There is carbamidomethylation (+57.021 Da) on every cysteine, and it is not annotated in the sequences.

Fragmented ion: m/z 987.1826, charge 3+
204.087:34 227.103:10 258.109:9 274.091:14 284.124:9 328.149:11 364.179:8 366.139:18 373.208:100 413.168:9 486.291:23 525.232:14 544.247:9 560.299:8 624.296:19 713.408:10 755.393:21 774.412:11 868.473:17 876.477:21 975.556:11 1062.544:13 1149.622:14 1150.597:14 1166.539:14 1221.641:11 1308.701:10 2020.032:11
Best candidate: (ac)-AVDQSVLLMKPDAELSASSVYNLLPEK - tentative, 40%
Measured neutral mass: 2958.526 Da
Peak identities: y3 = 373.208 | y4 = 486.291 | y7 = 876.477 | b7 = 755.393 | b6-H2O = 624.296 | b8 = 868.473 | y21-H2O++ = 1150.597 | y10 = 1149.622 | b5-H2O = 525.232 | y8 = 975.556 | b3 = 328.149 | y6 = 713.408 | PE internal = 227.103 | PDAE internal = 413.168 | PDA internal = 284.124

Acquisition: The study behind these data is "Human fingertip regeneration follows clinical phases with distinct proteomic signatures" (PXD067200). Taxon: Homo sapiens. Experimental condition: material: wound fluid; clinical group: fingertip amputation wound; treatment: silicone finger cap. The enzyme used for digestion was trypsin. Instrument used: Q Exactive HF.